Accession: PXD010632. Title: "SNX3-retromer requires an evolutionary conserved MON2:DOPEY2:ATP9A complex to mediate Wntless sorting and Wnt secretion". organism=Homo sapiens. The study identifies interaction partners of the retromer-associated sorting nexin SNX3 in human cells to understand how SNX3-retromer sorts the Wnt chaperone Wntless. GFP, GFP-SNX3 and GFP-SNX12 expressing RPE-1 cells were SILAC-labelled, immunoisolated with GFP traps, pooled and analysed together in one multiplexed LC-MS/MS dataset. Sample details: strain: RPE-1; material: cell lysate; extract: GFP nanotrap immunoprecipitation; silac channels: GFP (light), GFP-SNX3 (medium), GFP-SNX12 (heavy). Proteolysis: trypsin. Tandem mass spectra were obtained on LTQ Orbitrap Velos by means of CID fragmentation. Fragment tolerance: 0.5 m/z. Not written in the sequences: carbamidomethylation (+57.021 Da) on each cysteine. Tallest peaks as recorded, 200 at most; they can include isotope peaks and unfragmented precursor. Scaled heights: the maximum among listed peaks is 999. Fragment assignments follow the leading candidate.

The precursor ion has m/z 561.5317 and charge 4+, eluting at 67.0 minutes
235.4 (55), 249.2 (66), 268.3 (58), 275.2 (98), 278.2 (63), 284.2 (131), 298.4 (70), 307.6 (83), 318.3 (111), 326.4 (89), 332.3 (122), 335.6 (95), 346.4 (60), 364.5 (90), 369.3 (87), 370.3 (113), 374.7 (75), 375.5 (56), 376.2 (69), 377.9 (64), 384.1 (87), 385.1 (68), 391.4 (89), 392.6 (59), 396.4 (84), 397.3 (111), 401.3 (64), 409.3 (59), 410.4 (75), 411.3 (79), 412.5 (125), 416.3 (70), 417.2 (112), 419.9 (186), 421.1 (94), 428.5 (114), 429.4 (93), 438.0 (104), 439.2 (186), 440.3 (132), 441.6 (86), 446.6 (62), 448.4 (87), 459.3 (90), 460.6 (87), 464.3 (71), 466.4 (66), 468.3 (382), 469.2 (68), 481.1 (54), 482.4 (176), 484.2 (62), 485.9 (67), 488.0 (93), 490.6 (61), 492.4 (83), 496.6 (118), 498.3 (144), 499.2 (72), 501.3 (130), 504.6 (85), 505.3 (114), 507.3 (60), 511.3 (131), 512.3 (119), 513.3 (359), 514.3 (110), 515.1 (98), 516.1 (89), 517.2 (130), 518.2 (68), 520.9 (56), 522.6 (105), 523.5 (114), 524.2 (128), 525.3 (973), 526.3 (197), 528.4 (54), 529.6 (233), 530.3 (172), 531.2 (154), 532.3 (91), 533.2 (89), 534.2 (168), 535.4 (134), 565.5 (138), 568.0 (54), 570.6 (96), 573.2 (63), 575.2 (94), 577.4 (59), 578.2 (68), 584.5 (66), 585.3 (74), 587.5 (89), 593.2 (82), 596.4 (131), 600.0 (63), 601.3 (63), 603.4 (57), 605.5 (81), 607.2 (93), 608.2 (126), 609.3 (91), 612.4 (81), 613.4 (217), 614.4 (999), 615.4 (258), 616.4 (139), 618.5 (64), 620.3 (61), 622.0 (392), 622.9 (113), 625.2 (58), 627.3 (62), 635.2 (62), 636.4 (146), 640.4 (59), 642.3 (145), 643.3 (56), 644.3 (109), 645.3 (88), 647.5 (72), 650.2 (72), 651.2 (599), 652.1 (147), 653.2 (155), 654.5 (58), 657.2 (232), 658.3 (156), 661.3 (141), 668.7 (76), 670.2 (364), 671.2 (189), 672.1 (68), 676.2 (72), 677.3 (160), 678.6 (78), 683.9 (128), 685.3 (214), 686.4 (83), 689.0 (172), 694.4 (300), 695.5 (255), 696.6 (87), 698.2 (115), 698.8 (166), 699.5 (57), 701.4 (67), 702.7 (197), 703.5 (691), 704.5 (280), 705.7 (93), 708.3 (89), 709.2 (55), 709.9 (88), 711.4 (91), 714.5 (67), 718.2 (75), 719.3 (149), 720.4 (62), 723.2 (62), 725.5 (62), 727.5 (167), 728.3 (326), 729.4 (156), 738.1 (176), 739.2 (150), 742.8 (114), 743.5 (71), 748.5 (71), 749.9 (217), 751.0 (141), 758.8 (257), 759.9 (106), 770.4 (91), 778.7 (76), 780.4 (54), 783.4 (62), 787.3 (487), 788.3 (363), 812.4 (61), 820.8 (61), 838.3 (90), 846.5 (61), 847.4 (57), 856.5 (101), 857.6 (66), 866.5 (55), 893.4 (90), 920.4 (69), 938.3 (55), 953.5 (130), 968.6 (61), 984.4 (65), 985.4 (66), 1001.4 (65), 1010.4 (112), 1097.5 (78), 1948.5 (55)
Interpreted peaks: y4+ = 513.3, y5+ = 614.4, y6+ = 727.5, y7+ = 856.5, y10++ = 565.5, y11++ = 622.0, y12++ = 703.5, y14++ = 787.3, y14+++ = 525.3, y16++ = 920.4, b2+ = 275.2, b5+ = 670.2, b5++ = 335.6, b6++ = 384.1, b7+ = 838.3, b7++ = 419.9, b8+ = 1001.4, b8++ = 501.3, b10++ = 593.2, b12++ = 694.4, b13++ = 758.8, y5-H2O+ = 596.4, y17-H2O+++ = 651.2, b5-NH3+ = 653.2, y4+ isotope = 514.3, y5+ isotope = 615.4, b5+ isotope = 671.2, y7+ isotope = 857.6
Proposed peptide: CNEEHPAYLASDEITTVR[Label:13C(6)]K[Label:2H(4)] [confident, 99%]
Modifications: a heavy SILAC label on R18 and a SILAC label on K19; Calculated monoisotopic mass: 2242.0933 Da; Error: +1.9 ppm; Share of listed intensity explained: 30%; From protein: Dynamin-like GTPase OPA1, mitochondrial (OPA1, O60313); Species: Homo sapiens; Order not shown by the fragments: C1-N2, E4-H5, S11-D12, T16-K19